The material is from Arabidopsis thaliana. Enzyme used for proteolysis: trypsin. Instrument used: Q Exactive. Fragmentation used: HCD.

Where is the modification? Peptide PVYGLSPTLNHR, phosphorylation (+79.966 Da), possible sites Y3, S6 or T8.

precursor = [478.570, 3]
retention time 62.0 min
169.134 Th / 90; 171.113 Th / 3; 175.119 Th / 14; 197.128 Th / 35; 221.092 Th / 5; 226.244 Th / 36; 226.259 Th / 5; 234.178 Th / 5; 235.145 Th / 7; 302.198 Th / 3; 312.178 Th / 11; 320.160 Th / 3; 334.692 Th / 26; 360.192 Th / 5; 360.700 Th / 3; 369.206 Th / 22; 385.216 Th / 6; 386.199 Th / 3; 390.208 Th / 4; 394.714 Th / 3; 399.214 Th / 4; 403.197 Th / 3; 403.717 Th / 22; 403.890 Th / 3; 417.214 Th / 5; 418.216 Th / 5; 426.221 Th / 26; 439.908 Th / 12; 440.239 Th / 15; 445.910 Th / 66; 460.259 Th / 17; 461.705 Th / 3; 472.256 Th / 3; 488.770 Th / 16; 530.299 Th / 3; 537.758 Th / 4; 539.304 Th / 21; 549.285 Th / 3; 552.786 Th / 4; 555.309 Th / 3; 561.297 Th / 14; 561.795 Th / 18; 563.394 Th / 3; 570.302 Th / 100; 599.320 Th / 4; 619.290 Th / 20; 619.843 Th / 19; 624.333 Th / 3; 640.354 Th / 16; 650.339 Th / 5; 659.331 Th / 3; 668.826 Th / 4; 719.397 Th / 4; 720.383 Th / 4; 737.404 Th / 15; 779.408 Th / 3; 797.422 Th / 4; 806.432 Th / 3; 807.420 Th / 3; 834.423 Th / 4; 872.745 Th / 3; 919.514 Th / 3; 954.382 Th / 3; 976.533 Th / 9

The answer is S6, corresponding to PVYGLS[Phospho]PTLNHR. The ion evidence from y6++ at 369.206, y5 at 640.354 and y6 at 737.404 matches a modified S6 and not a modification on T8. Take b3 at 360.192, b4 at 417.214 and y9++ at 537.758: this evidence fits S6 and not Y3.

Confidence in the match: 99%
Ion assignments: 169.13 = a2, 171.11 = int. GL, 175.12 = y1, 197.13 = b2, 221.09 = int. YG, 312.18 = y2, 320.16 = int. VYG, 360.19 = b3, 369.21 = y6++, 403.72 = y7-H3PO4++, 417.21 = b4, 426.22 = y3, 445.91 = precursor-H3PO4+++, 460.26 = y8-H3PO4++, 488.77 = y9-H3PO4++, 530.30 = b5, 537.76 = y9++, 539.30 = y4, 570.30 = y10-H3PO4++, 599.32 = b6-H3PO4, 619.29 = y10++, 640.35 = y5, 668.83 = y11++, 719.40 = y6-H2O, 720.38 = y6-NH3, 737.40 = y6, 797.42 = b8-H3PO4, 806.43 = y7-H3PO4, 919.51 = y8-H3PO4, 976.53 = y9-H3PO4